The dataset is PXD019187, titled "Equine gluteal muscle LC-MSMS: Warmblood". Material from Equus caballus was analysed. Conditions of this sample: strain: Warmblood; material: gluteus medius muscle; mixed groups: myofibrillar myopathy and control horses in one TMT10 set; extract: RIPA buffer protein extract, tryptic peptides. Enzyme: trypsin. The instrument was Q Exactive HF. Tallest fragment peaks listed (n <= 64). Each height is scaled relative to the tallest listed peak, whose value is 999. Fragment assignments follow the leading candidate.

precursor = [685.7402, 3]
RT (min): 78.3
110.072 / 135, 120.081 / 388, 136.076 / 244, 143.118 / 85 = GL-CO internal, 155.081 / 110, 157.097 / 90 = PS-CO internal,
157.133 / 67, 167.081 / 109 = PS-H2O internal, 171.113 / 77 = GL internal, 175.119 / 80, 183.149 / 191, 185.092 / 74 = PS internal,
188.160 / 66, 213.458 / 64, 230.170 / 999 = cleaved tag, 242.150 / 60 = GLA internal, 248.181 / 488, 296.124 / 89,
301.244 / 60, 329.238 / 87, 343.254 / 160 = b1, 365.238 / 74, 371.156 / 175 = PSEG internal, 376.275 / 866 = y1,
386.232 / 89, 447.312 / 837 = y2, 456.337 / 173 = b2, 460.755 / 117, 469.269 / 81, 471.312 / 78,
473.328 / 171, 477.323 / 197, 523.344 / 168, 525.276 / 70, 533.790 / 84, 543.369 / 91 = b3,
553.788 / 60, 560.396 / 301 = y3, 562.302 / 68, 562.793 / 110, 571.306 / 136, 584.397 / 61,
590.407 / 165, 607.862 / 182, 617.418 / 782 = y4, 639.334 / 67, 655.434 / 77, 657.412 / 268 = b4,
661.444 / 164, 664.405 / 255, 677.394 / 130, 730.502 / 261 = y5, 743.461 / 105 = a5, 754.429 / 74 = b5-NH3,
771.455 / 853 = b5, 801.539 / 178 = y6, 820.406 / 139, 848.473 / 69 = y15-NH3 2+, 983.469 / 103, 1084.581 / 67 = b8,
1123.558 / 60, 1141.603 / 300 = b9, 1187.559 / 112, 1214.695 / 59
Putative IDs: {"[TMT6plex]-ILSNNPSEGLALGIAK[TMT6plex]": 0.99}
Modifications: a TMT 6/10/11-plex tag on the N-terminus and a TMT 6/10/11-plex tag on K16
Chemical formula: C86[13C]8H161N21[15N]2O27
Calculated mass: 2054.2141 Da
Mass error: -7.5 ppm
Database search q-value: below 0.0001
Species: Equus caballus
Precursor neutral mass: 2054.199 Da